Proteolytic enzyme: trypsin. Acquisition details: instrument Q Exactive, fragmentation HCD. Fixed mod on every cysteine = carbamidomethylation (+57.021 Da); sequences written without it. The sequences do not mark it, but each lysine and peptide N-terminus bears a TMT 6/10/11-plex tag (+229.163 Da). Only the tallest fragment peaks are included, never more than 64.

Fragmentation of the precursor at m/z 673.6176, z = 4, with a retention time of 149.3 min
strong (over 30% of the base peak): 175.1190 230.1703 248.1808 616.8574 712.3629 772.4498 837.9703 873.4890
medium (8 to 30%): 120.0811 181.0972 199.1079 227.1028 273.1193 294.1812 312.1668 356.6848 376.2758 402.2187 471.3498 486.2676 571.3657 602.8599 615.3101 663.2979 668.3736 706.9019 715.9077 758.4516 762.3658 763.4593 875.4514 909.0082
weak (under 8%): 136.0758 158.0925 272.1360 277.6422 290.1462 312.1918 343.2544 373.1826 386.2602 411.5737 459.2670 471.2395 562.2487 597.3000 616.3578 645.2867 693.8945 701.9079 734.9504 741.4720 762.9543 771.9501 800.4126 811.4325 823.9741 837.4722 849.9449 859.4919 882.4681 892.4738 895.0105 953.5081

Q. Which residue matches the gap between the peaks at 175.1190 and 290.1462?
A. The step is 115.0272; aspartate (D) has residue mass 115.0269 and matches it.

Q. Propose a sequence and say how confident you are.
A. GDCTVLKPTLMAAVPEIM[Oxidation]DR (prob. 85%)

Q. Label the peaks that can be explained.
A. 175.1190 (y1), 290.1462 (y2), 402.2187 (b2), 562.2487 (b3), 663.2979 (b4), 762.3658 (b5), 875.4514 (b6), 616.8574 (b7^2), 715.9077 (b9^2), 772.4498 (b10^2), 837.9703 (b11^2), 873.4890 (b12^2), 909.0082 (b13^2), 158.0925 (y1-NH3), 272.1360 (y2-H2O), 273.1193 (y2-NH3), 373.1826 (y3-CH4SO), 486.2676 (y4-CH4SO), 615.3101 (y5-CH4SO), 712.3629 (y6-CH4SO), 811.4325 (y7-CH4SO), 882.4681 (y8-CH4SO), 953.5081 (y9-CH4SO), 645.2867 (b4-H2O), 706.9019 (b9-H2O^2), 181.0972 (internal PT-H2O), 199.1079 (internal PT), 227.1028 (internal PE), 294.1812 (internal PTL-H2O), 312.1918 (internal PTL), 471.3498 (internal LK), 230.1703 (intact tag)